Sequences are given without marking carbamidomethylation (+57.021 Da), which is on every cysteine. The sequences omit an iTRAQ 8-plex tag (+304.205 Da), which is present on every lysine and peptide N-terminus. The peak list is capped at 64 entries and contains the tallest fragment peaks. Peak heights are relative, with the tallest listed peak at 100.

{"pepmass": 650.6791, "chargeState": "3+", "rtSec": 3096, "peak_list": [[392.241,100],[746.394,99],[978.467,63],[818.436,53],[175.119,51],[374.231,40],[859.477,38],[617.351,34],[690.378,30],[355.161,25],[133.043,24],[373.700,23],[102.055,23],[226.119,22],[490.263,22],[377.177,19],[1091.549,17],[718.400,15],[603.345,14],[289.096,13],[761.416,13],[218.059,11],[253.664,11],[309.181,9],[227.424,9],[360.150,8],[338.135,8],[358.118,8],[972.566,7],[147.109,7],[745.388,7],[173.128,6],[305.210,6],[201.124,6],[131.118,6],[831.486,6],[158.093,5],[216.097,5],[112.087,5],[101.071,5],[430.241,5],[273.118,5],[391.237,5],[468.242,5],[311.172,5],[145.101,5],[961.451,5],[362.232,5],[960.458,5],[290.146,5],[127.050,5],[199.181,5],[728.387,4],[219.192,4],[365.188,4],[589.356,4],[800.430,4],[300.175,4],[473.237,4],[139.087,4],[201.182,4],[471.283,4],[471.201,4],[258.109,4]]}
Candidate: SPQELLCGASLISDR (50%) / SPQELLCGASLLSDR (50%)
Peak assignments under the best match: [(175.12, "y1"), (290.15, "y2"), (377.18, "y3"), (490.26, "y4"), (603.35, "y5"), (690.38, "y6"), (761.42, "y7"), (818.44, "y8"), (978.47, "y9"), (1091.55, "y10"), (392.24, "b1"), (617.35, "b3"), (746.39, "b4"), (859.48, "b5"), (972.57, "b6"), (158.09, "y1-NH3"), (273.12, "y2-NH3"), (360.15, "y3-NH3"), (473.24, "y4-NH3"), (800.43, "y8-H2O"), (960.46, "y9-H2O"), (471.28, "b2-H2O"), (728.39, "b4-H2O"), (589.36, "a3"), (718.40, "a4"), (831.49, "a5"), (173.13, "int SL-CO"), (201.12, "int SL"), (216.10, "int GAS"), (218.06, "int CG"), (226.12, "int PQ"), (258.11, "int QE"), (289.10, "int CGA"), (355.16, "int PQE"), (468.24, "int PQEL"), (101.07, "imm Q"), (102.06, "imm E"), (112.09, "imm R-NH3"), (133.04, "imm C(cam)"), (305.21, "tag ion")]

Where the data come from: The sample was obtained from Capra hircus. Experimental condition: strain: Anhui white goat; material: ovary; itraq mix: prepubertal and pubertal ovaries. Digestion was done with trypsin. Analysis was carried out on Q Exactive HF.